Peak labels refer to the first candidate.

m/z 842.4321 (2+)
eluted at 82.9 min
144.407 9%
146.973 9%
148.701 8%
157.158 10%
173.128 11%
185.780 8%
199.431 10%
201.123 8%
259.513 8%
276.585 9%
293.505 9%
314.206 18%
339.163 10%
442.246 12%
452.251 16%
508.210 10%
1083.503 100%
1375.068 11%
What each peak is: 1083.503 y11+; 201.123 b2+ +SI; 314.206 b3+ +L; 173.128 a2+
Suggested sequence: SILSSIPTGEESPGGPR (60%)

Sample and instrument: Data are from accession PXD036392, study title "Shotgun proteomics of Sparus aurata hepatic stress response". The sample was taken from Sparus aurata. Enzymatic digestion was performed using trypsin. The data come from Q Exactive.